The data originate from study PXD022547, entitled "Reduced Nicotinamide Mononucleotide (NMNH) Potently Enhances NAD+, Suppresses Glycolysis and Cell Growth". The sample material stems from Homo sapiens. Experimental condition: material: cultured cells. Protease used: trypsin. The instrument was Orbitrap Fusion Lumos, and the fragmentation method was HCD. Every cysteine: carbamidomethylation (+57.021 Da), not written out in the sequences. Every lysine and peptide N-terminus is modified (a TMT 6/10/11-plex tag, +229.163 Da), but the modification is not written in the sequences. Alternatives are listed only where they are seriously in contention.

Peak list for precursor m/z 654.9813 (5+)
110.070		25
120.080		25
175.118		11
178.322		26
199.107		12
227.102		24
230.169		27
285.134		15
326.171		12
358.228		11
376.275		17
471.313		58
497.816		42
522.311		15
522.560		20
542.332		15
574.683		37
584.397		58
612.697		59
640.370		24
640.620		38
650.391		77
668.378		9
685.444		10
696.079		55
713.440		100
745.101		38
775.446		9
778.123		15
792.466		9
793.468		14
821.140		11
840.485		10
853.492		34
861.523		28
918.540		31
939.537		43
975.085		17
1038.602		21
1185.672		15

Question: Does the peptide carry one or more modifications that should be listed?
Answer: Nope.

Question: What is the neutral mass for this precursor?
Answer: Evaluating 5 × (m/z − 1.00728) gives 3269.870 Da.

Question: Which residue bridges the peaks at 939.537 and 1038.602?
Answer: The residue matching the gap of 99.065 is valine (V), residue mass 99.068.

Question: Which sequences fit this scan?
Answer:
1. AGLLEPEVFHLNPAKSDTITFKR (confidence 0.99)

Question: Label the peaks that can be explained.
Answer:
- H immonium, 110.070
- F immonium, 120.080
- y1, 175.118
- internal EP-CO, 199.107
- internal EP, 227.102
- cleaved tag, 230.169
- internal FH, 285.134
- internal PEV, 326.171
- b2, 358.228
- b3, 471.313
- y6++, 497.816
- y10+++, 542.332
- y11+++, 574.683
- b4, 584.397
- y12+++, 612.697
- y13+++, 650.391
- a5, 685.444
- y14+++, 696.079
- b5, 713.440
- y15+++, 745.101
- y16+++, 778.123
- y17+++, 821.140
- y18+++, 853.492
- y11++, 861.523
- y12++, 918.540
- b7, 939.537
- y13++, 975.085
- b8, 1038.602
- b9, 1185.672